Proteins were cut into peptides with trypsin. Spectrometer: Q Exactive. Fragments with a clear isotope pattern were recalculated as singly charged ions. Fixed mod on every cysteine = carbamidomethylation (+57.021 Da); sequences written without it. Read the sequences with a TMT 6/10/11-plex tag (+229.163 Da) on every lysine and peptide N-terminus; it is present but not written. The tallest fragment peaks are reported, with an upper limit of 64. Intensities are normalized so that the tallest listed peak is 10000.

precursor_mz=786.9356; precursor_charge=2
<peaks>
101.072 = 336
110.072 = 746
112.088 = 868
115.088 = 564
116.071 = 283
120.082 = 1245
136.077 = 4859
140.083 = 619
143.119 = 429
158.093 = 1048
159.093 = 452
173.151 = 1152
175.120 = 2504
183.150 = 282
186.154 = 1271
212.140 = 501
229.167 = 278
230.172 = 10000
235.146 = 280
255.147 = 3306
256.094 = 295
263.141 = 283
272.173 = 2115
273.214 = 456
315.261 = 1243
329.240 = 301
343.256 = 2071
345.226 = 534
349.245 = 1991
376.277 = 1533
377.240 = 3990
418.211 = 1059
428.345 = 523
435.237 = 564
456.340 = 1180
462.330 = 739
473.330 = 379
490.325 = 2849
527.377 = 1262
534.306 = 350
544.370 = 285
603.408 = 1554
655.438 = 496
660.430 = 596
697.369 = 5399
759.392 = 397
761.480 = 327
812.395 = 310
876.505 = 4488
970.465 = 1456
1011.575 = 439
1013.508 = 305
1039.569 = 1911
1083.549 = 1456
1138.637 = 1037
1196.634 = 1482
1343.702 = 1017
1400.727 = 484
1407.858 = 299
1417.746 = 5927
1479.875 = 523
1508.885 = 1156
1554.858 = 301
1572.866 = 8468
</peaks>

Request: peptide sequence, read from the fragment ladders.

Neutral precursor mass: 1571.857 Da, from m/z 786.9356 at charge 2+.

Reading the y ions from the C-terminus, with water plus a proton (19.018) as the start:
y1 175.120: +156.102 = R
y2 272.173: +97.053 = P
y3 435.237: +163.064 = Y
y4 534.306: +99.069 = V
y5 697.369: +163.063 = Y
y6 812.395: +115.026 = D
y8 970.465: +158.070 = maybe A + S, or G + T; order not shown
y9 1083.549: +113.084 = L/I
y10 1196.634: +113.085 = L/I
From the final y ion to the whole peptide (MH+): 376.23 = F with the terminal +229.16

b-ion series, N-terminus onward, starting at 1.007 (a proton):
b1 377.240: +376.233 = F with the terminal +229.16
b2 490.325: +113.085 = L/I
b3 603.408: +113.083 = L/I
b4 660.430: +57.022 = G
b5 761.480: +101.050 = T
b6 876.505: +115.025 = D
b7 1039.569: +163.064 = Y
b8 1138.637: +99.068 = V
The whole peptide (MH+ - H2O) lies 416.22 above the last b ion, matching a stretch of undetermined residues

Sequence matched: FLLGTDYVYPR (theoretical mass 1571.855 Da). The ladders do not distinguish L from I.

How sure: almost certain
Identified fragments: 112.088 = imm R-NH3 | 120.082 = imm F | 136.077 = imm Y | 158.093 = y1-NH3 | 175.120 = y1 | 230.172 = cleaved tag | 235.146 = YV-CO internal | 255.147 = y2-NH3 | 263.141 = YV internal | 272.173 = y2 | 349.245 = a1 | 377.240 = b1 | 418.211 = y3-NH3 | 435.237 = y3 | 462.330 = a2 | 490.325 = b2 | 534.306 = y4 | 603.408 = b3 | 660.430 = b4 | 697.369 = y5 | 761.480 = b5 | 812.395 = y6 | 876.505 = b6 | 970.465 = y8 | 1011.575 = a7 | 1039.569 = b7 | 1083.549 = y9 | 1138.637 = b8 | 1196.634 = y10 | 1572.866 = parent